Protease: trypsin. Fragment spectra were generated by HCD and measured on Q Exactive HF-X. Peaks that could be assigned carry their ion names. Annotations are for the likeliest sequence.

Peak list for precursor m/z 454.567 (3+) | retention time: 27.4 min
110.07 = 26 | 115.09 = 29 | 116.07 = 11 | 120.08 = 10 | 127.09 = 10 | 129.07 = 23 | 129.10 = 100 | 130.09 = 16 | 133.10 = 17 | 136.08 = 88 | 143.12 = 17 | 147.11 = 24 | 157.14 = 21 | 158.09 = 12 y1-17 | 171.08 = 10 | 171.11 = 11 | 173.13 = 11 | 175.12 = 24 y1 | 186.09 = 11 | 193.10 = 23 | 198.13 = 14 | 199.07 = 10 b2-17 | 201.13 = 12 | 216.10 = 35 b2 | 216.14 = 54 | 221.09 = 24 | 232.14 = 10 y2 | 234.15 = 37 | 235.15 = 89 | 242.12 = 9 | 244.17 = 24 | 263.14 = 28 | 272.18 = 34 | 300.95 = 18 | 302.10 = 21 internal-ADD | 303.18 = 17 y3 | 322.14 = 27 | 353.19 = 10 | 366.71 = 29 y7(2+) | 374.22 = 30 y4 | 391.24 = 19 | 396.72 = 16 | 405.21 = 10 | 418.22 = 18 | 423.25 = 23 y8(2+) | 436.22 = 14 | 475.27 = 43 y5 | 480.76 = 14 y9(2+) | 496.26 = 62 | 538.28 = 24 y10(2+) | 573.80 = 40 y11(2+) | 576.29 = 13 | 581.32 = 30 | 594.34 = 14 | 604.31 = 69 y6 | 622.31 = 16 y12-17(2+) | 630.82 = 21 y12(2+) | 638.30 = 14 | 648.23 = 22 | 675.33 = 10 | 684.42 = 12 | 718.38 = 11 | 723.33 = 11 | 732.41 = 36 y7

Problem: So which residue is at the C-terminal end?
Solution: The residue is arginine (R).

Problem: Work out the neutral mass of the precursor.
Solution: 1360.679 Da, which is the difference m/z − 1.00728 multiplied by 3.

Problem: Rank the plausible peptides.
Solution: TNADDIKETAAGR, 0.99

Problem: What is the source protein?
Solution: Peptide ABC transporter substrate-binding protein (KII88_08875, A0AB35G295, Leuconostoc gelidum), residues 277 to 289.

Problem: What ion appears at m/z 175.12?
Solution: The peak at m/z 175.12 belongs to y1, i.e. the last residue (R), charge 1+.

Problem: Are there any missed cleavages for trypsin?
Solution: Missed sites: 1, after K7.